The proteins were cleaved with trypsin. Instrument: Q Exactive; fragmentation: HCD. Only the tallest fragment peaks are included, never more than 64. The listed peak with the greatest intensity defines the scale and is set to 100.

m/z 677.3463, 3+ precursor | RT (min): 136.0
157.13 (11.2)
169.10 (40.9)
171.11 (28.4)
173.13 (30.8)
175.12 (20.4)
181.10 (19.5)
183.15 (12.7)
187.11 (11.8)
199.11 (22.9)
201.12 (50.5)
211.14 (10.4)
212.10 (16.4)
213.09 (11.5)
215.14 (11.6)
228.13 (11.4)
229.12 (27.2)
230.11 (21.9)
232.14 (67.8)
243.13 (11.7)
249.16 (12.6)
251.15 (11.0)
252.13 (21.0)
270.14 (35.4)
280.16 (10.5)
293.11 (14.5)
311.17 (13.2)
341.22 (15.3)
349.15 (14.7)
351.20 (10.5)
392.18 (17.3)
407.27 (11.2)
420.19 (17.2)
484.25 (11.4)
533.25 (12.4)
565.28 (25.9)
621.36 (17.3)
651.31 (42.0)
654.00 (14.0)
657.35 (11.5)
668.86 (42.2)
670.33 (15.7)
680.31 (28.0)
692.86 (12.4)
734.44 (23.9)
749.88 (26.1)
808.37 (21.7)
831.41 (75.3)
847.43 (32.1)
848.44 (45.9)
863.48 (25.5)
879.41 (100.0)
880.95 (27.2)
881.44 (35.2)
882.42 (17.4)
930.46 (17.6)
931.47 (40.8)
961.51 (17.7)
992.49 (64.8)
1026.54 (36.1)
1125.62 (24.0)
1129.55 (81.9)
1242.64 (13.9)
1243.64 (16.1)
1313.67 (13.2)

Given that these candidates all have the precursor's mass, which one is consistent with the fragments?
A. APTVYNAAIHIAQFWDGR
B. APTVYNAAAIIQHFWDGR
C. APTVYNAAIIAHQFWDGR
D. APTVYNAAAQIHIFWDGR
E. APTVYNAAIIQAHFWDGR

The answer is A, APTVYNAAIHIAQFWDGR.

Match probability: 99%
Peak annotations: 175.12 [y1]; 232.14 [y2]; 533.25 [y4]; 680.31 [y5]; 808.37 [y6]; 879.41 [y7]; 992.49 [y8]; 1129.55 [y9]; 565.28 [y9++]; 1242.64 [y10]; 1313.67 [y11]; 657.35 [y11++]; 692.86 [y12++]; 749.88 [y13++]; 831.41 [y14++]; 880.95 [y15++]; 931.47 [y16++]; 169.10 [b2]; 270.14 [b3]; 252.13 [b3-H2O]; 351.20 [b4-H2O]; 171.11 [internal-PT-CO]; 173.13 [internal-TV-CO]; 181.10 [internal-PT-H2O]; 199.11 [internal-PT]; 201.12 [internal-TV]; 251.15 [internal-IH]; 349.15 [internal-YNA]; 420.19 [internal-YNAA]; 1243.64 [y10 M+1]